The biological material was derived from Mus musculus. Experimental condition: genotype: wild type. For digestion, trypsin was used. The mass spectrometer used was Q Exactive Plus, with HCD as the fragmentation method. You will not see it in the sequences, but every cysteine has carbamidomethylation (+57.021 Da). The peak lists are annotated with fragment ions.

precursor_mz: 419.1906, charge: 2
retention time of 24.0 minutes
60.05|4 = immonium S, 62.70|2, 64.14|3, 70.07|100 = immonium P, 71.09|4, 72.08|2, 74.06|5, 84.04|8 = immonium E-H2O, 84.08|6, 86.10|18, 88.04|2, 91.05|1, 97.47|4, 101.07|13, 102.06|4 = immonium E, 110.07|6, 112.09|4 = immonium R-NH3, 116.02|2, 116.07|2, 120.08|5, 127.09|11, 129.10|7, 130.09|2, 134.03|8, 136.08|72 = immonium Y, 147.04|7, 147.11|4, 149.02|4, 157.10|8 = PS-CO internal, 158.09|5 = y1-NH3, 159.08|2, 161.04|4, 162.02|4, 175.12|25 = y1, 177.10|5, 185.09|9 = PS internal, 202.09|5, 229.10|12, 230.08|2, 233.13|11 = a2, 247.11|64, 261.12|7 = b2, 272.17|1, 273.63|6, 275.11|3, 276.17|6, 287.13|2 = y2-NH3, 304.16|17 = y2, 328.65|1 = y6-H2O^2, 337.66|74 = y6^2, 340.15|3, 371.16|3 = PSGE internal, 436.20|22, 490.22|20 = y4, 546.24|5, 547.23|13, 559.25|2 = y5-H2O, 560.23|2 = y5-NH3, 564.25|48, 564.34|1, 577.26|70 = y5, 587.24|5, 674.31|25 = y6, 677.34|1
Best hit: YPSGEER, 99%
PTMs: none
Chemical formula: C35H52N10O14
Theoretical neutral mass: 836.3664 Da
Error: +0.2 ppm
Matched intensity: 59%
Species: Mus musculus
Residues the ladder does not order: G4-E5